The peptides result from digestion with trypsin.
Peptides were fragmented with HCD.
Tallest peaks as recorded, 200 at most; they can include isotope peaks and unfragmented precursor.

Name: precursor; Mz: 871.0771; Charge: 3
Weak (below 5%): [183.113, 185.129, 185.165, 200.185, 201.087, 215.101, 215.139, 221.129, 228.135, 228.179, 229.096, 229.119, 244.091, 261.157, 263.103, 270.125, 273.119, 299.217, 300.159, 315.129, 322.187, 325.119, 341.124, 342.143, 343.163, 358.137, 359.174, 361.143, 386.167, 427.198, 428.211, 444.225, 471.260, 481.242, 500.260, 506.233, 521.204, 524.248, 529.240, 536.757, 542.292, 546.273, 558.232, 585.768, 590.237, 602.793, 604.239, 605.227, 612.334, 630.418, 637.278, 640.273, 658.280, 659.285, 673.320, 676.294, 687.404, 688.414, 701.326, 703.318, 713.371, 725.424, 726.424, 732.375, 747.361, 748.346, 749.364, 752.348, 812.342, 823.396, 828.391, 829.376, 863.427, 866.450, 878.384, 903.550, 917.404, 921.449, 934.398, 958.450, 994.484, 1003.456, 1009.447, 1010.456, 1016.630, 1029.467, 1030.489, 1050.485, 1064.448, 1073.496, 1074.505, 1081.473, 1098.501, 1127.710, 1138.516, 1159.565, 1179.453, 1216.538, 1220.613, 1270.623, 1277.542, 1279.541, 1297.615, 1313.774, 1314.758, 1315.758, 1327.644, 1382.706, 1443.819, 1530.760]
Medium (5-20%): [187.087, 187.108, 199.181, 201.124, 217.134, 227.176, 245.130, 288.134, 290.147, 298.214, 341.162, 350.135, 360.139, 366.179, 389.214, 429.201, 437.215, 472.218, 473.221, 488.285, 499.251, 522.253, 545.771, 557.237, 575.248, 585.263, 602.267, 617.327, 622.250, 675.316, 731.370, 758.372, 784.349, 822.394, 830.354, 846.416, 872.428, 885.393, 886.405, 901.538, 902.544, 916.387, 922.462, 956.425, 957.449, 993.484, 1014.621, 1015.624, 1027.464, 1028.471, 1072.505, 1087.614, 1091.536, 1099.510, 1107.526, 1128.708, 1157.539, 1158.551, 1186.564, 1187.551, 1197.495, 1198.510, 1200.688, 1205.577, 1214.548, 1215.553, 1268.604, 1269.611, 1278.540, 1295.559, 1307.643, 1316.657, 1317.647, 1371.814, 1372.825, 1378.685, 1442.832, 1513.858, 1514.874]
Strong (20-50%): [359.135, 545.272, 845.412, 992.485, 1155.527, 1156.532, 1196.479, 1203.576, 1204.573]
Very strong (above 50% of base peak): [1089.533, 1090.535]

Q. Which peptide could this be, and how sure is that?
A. WTASETGNSFDVLNPFNNEVVDR
P(correct): 0.99

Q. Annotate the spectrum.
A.
mz,ion
290.147,y2
389.214,y3
488.285,y4
617.327,y5
731.370,y6
845.412,y7
992.485,y8
1089.533,y9
545.272,y9^2
1203.576,y10
1316.657,y11
1530.760,y13
288.134,b2
359.174,b3
575.248,b5
676.294,b6
934.398,b9
1081.473,b10
1196.479,b11
1295.559,b12
273.119,y2-17
471.260,y4-17
300.159,y5-18^2
828.391,y7-17
1072.505,y9-17
536.757,y9-17^2
1186.564,y10-17
270.125,b2-18
341.162,b3-18
557.237,b5-18
658.280,b6-18
916.387,b9-18
1179.453,b11-17
1277.542,b12-18
1278.540,b12-17
187.108,internal-DV-28
201.124,internal-EV-28
215.101,internal-DV
217.134,internal-PF-28
228.135,internal-LN
229.096,internal-NN
229.119,internal-EV
245.130,internal-PF
263.103,internal-FD
343.163,internal-NEV
350.135,internal-SFD
358.137,internal-NNE
701.326,internal-PFNNEV
545.771,y9^2 iso1
546.273,y9^2 iso2
732.375,y6 iso1
846.416,y7 iso1
993.484,y8 iso1
994.484,y8 iso2
1090.535,y9 iso1
1091.536,y9 iso2
1204.573,y10 iso1
1205.577,y10 iso2
1279.541,b12-17 iso1
Further peaks fit a co-eluting peptide: ILAAGGEIITLDQLALK [z=2] - b2 227.176, b3 298.214, b7 612.334, y6 687.404, b8 725.424, y8 901.538, y9 1014.621, y10 1127.710, y12 1313.774